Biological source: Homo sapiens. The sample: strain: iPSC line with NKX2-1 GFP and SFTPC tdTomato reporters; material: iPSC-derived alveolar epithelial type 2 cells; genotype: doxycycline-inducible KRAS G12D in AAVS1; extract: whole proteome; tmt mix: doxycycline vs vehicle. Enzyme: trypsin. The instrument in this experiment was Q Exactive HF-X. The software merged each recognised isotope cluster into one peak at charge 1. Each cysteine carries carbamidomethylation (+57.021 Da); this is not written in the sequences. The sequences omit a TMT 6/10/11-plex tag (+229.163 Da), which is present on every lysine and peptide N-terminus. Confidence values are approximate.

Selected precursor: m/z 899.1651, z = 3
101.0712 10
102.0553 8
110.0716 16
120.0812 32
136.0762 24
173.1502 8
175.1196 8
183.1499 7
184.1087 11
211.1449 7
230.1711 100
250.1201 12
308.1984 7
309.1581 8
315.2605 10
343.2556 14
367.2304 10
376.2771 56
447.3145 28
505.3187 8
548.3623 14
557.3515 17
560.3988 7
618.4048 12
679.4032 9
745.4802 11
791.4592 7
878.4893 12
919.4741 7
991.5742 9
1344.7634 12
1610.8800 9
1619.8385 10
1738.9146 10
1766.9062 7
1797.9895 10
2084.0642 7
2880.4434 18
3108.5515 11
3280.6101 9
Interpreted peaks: [(101.0712, "Imm-Q"), (102.0553, "Imm-E"), (120.0812, "Imm-F"), (230.1711, "whole tag"), (315.2605, "a1"), (343.2556, "b1"), (376.2771, "y1"), (447.3145, "y2"), (557.3515, "b3"), (560.3988, "y3"), (745.4802, "y5"), (919.4741, "b11(2+)"), (1344.7634, "b7")]
First choice: IVDWKEDCN[Deamidated]FALGQLAK
Match confidence: near certain
Mods: deamidation on N9 | Calculated monoisotopic mass: 2694.4660 Da | Backbone bonds with an ion: 8 of 16 | From protein: DIS3-like exonuclease 2 (DIS3L2, Q8IYB7) | Residues: 305-321 | Species: Homo sapiens | Order not shown by the fragments: V2-D3, W4-D7, C8-A11, G13-Q14